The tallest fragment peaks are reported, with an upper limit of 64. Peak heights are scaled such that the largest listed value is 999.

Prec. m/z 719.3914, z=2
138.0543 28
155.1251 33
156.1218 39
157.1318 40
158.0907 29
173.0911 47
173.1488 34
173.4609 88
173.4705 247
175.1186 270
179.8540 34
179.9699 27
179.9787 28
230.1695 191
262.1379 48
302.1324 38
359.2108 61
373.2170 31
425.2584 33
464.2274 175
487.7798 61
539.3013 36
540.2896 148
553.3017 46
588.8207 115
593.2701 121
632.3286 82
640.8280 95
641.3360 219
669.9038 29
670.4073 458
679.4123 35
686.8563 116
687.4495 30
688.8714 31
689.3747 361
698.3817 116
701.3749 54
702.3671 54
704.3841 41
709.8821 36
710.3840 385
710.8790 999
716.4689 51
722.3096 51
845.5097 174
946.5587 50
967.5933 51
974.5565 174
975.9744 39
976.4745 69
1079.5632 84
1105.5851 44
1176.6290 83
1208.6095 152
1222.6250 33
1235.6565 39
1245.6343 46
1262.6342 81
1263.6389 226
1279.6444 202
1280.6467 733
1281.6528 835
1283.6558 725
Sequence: [+229.1629]-EK[+229.1629]EEMASR
Chance of being right: 0.99
Could also be: none found
PTMs: a TMT 6/10/11-plex tag on the N-terminus and a TMT 6/10/11-plex tag on K2; Elemental formula: C54[13C]8H106N14[15N]2O20S; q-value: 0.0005; Protein match: Uncharacterized protein (CTHT_0063810, G0SEH9); Protein's organism: Chaetomium thermophilum; Measured neutral mass: 1436.768 Da
What each peak is: 158.0907 [y_1-NH3] | 175.1186 [y_1] | 230.1695 [cleaved tag] | 359.2108 [b_1] | 464.2274 [y_4] | 487.7798 [b_4++] | 540.2896 [y_7++] | 553.3017 [b_5++] | 588.8207 [b_6++] | 593.2701 [y_5] | 632.3286 [b_7++] | 710.3840 [prec-H2O++] | 710.8790 [prec-NH3++] | 716.4689 [b_2] | 722.3096 [y_6] | 845.5097 [b_3] | 946.5587 [a_4] | 974.5565 [b_4] | 1079.5632 [y_7] | 1105.5851 [b_5] | 1176.6290 [b_6] | 1245.6343 [b_7-H2O]

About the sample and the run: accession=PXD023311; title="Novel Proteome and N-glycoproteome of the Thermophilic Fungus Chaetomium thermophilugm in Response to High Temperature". Organism: Thermochaetoides thermophila. Conditions of this sample: strain: CGMCC 3.17990; material: mycelium; medium: CCM medium; time: 3 days growth; temperature: 30, 50 and 55 °C mixed in one TMT set; fraction: 5. Proteolytic enzyme: trypsin. The mass spectrometer used was Q Exactive Plus, with HCD as the fragmentation method.